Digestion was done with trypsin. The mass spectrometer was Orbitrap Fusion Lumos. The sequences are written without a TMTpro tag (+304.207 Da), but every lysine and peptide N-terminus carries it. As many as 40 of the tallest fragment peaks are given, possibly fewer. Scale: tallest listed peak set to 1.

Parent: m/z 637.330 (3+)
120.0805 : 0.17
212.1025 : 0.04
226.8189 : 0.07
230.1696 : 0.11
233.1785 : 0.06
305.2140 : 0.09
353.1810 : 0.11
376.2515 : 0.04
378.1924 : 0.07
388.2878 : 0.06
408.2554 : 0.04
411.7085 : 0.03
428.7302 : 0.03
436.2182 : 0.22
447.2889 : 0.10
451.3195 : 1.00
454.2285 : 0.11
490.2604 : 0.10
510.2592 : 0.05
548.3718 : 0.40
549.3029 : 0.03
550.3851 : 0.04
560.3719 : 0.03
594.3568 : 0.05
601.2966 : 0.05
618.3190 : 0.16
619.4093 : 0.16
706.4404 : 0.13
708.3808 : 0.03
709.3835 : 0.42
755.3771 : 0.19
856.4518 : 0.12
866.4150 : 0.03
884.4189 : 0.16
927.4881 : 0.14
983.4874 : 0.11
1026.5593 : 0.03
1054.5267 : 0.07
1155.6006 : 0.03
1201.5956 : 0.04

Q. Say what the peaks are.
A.
- y4, 490.2604
- y5, 618.3190
- y6, 755.3771
- y6++, 378.1924
- y7, 884.4189
- y8, 983.4874
- y9, 1054.5267
- y10, 1201.5956
- y10++, 601.2966
- b1, 376.2515
- b2, 447.2889
- b3, 594.3568
- b4, 709.3835
- b5, 856.4518
- b6, 927.4881
- b7, 1026.5593
- b8, 1155.6006
- y7-H2O, 866.4150
- Imm-F, 120.0805
- tag ion, 305.2140

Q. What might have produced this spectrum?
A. AAFDFAVEHQSVER
Confidence in the match: 99%

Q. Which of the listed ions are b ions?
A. b1, b2, b3, b4, b5, b6, b7 and b8.

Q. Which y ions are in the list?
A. y4, y5, y6, y7, y8, y9 and y10.